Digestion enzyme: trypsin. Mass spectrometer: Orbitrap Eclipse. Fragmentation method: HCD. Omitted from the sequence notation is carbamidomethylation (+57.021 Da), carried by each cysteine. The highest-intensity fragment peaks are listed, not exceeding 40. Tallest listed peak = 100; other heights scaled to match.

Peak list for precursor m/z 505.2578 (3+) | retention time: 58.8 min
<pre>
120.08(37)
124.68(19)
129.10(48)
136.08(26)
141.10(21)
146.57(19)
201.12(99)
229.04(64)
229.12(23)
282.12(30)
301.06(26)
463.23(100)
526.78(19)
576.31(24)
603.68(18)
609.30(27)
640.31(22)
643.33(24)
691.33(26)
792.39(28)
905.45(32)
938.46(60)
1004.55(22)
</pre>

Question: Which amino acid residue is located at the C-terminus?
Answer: That is arginine (R).

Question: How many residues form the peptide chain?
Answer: 14 residues in total.

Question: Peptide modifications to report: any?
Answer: No, none to report.

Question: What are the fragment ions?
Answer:
- a2, 201.12
- b2, 229.12
- internal SGH, 282.12
- y4, 463.23
- y5, 576.31
- b6, 609.30
- y12++, 643.33
- y6, 691.33
- y7, 792.39
- y8, 905.45
- b9, 938.46
- y9, 1004.55

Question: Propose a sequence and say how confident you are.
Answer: DLSGHVLTDISSNR
How sure: 99%

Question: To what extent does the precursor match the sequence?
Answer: The deviation from the calculated m/z of 505.2584 is -1.1 ppm.